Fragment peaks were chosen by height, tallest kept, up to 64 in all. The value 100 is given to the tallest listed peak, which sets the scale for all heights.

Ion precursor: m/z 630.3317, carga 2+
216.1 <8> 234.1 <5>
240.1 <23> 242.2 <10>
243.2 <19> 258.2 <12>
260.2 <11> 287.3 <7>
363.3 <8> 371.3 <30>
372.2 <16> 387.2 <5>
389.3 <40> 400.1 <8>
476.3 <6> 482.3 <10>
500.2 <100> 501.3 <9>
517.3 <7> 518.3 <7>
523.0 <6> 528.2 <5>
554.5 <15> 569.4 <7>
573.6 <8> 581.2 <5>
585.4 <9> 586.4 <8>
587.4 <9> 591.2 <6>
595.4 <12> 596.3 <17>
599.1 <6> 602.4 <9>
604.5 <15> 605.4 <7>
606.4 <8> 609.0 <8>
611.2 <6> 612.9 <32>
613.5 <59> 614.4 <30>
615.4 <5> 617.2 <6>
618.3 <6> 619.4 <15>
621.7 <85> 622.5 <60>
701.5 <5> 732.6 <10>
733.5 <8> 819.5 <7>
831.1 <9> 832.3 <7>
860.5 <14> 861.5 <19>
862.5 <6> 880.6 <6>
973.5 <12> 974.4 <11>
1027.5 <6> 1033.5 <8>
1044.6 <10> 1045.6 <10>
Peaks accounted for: 234.1 y2 | 363.3 y3 | 476.3 y4 | 604.5 y5 | 860.5 y7 | 973.5 y8 | 1044.6 y9 | 523.0 y9^2+ | 573.6 y10^2+ | 216.1 b2 | 287.3 b3 | 400.1 b4 | 528.2 b5 | 587.4 y5-17 | 1027.5 y9-17 | 880.6 b8-17 | 621.7 precursor-18^2+ | 605.4 y5 isotope
First choice: NTALQQQLESK
Match confidence: firm, 99%
Calculated monoisotopic mass: 1258.6517 Da
Intensity explained: 24%
Cleavages seen: 9 of 10
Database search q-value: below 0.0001
Measured neutral mass: 1258.649 Da
Order taken from the database: S10-K11

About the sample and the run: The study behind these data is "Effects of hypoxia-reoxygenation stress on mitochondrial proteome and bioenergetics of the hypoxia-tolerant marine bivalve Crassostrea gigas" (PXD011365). Sample: Magallana gigas. The sample: material: gill mitochondria; extract: phosphoprotein-enriched mitochondrial proteins. Proteolysis was carried out with trypsin. Fragment masses are of low resolution, good to about 0.5 m/z.